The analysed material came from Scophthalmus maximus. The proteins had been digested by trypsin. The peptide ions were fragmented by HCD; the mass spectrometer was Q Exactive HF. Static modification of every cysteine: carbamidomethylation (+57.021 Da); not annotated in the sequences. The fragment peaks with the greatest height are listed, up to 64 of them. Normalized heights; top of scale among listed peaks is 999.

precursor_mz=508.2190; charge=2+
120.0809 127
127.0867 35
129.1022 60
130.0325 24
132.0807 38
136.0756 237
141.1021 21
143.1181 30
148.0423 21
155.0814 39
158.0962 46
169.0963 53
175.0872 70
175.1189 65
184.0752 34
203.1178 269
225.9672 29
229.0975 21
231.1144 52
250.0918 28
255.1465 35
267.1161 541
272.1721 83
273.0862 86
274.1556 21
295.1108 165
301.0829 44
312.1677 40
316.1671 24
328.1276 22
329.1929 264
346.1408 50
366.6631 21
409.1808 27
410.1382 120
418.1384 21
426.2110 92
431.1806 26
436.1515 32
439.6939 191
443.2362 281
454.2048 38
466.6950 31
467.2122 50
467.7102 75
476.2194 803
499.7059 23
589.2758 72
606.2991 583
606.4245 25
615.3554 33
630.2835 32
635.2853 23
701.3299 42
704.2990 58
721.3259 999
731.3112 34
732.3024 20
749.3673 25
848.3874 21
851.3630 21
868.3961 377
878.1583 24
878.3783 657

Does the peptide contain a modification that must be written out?
Yes. The peptide carries the following: oxidation on M1.

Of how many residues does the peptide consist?
8 residues in total.

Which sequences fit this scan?
M(ox)FDYNGPR, probability 99%

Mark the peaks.
m/z 175.1189: y1+
m/z 272.1721: y2+
m/z 329.1929: y3+
m/z 443.2362: y4+
m/z 606.2991: y5+
m/z 721.3259: y6+
m/z 868.3961: y7+
m/z 295.1108: b2+
m/z 410.1382: b3+
m/z 255.1465: y2-NH3+
m/z 312.1677: y3-NH3+
m/z 426.2110: y4-NH3+
m/z 589.2758: y5-NH3+
m/z 704.2990: y6-NH3+
m/z 851.3630: y7-NH3+
m/z 231.1144: b2-CH4SO+
m/z 346.1408: b3-CH4SO+
m/z 267.1161: a2+
m/z 476.2194: parent-CH4SO++
m/z 499.7059: parent-NH3++
m/z 127.0867: int(GP-CO)
m/z 155.0814: int(GP)
m/z 120.0809: immonium F
m/z 136.0756: immonium Y

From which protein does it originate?
Protein disulfide-isomerase (pdia4, A0A8D3BK19), residues 318 to 325 (shared; other genes: 2).

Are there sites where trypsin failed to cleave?
Missed sites: 0.

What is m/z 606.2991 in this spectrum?
Peak at m/z 606.2991, assigned y5+: the last 5 residues (YNGPR), charge 1+.